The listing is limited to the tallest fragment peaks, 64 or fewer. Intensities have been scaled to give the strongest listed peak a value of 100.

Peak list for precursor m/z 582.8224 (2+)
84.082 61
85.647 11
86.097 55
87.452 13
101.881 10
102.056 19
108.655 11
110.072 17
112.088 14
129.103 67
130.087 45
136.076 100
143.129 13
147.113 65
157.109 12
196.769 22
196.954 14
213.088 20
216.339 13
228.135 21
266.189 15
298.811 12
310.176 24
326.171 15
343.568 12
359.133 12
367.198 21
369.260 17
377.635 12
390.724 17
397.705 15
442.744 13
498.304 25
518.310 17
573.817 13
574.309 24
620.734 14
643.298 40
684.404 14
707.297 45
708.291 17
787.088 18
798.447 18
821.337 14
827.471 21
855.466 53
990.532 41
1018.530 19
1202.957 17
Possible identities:
  RIVEVSNGYK | confident
PTMs: none
Formula: C51H85N15O16
Mass error: +0.3 ppm
Share of listed intensity explained: 61%
Protein: UDP-glucose 6-dehydrogenase (ugdh, A0A8C4ITG8)
Measured neutral mass: 1163.630 Da
Peak labels:
84.082  immonium K-NH3
86.097  immonium L/I
102.056  immonium E
112.088  immonium R-NH3
129.103  y1-H2O
130.087  y1-NH3
136.076  immonium Y
147.113  y1
310.176  y2
367.198  y3
369.260  b3
390.724  b7-H2O^2+
498.304  b4
573.817  parent-H2O^2+
574.309  parent-NH3^2+
684.404  b6
798.447  b7
827.471  a8
855.466  b8
990.532  y9-H2O
1018.530  b9

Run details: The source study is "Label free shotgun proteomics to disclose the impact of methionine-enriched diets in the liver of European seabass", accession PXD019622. Source organism: Dicentrarchus labrax. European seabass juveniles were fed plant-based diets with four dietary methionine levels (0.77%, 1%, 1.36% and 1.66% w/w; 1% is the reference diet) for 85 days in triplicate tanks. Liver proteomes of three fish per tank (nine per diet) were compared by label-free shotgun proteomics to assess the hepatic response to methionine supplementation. The sample: material: liver; time: 85 days of feeding. Peptides were generated by digestion with trypsin. Measured on Q Exactive.